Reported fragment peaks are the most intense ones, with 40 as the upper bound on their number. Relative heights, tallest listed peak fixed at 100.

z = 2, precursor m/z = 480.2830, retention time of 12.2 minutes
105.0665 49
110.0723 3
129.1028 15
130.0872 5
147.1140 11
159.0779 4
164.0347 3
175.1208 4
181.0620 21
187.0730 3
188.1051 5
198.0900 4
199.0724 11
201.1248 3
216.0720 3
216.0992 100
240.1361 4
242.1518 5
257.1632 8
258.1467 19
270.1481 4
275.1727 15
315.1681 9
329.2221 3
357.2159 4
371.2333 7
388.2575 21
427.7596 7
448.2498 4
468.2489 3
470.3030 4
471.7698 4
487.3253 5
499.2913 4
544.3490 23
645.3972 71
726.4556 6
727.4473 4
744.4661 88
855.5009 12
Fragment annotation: 147.1140 y1 +K | 275.1727 y2 +Q | 388.2575 y3 +L | 487.3253 y4 +V | 544.3490 y5 +G | 645.3972 y6 +T | 744.4661 y7 +V | 216.0992 b2 +SQ | 315.1681 b3 +V | 129.1028 y1-H2O | 130.0872 y1-NH3 | 257.1632 y2-H2O | 258.1467 y2-NH3 | 371.2333 y3-NH3 | 470.3030 y4-NH3 | 726.4556 y7-H2O | 855.5009 y8-NH3 | 427.7596 y8-H2O++ | 198.0900 b2-H2O | 199.0724 b2-NH3 | 188.1051 a2 | 471.7698 parent-NH3++ | 159.0779 internal TG | 201.1248 internal VT | 242.1518 internal LQ | 357.2159 internal VTGV
Best hit: SQVTGVLQK
Confidence: confident, 99%
PTMs: none
Theoretical neutral mass: 958.5447 Da
Precursor error: +7.0 ppm
Matched intensity: 80%
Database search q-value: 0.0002
From protein: Efflux RND transporter periplasmic adaptor subunit (C3Y92_12865, A0A4P6I2K8)
Protein positions: 76-84
Precursor neutral mass: 958.551 Da

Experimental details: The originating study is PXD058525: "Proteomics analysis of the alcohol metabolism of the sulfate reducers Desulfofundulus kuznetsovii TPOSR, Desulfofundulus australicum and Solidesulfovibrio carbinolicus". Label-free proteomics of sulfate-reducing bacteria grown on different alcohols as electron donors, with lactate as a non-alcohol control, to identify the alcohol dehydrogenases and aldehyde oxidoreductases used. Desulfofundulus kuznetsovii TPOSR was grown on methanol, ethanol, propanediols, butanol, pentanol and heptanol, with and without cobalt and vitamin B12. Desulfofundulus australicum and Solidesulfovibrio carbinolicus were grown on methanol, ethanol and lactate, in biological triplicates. Sample conditions: material: cells; genotype: wild type; treatment: electron donor: ethanol; dose: 20 mM; medium: sulfate basal medium with cobalt and vitamin B12; time: mid-exponential phase. Peptides were produced with trypsin as the protease. The instrument was Orbitrap Exploris 480, and the fragmentation method was HCD.